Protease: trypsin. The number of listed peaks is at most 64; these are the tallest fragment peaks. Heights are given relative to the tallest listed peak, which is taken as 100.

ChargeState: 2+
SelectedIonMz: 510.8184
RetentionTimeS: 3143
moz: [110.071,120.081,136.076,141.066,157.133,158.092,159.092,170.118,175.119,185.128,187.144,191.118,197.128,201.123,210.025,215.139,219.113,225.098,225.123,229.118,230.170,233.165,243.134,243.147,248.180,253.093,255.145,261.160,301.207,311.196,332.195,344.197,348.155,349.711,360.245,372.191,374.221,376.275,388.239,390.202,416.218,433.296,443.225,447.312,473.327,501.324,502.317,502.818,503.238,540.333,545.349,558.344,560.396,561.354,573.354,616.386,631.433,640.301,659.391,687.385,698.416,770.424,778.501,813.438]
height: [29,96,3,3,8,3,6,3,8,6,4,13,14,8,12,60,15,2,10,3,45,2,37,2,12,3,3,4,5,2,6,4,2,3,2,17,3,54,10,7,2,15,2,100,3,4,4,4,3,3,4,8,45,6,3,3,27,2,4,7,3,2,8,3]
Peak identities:
120.081,immonium F
157.133,internal AL-CO
185.128,internal AL
191.118,internal FA-CO
215.139,a2
219.113,internal FA
225.123,b2-H2O
230.170,intact tag
233.165,internal LF-CO
243.134,b2
261.160,internal LF
332.195,internal LFA
372.191,b3-H2O
376.275,y1
390.202,b3
443.225,b4-H2O
447.312,y2
560.396,y3
631.433,y4
778.501,y5
Sequence: ELFALAK[+229.1629] - 98%
Chemical formula: C46[13C]4H82N9[15N]O12
Precursor mass error: +0.4 ppm
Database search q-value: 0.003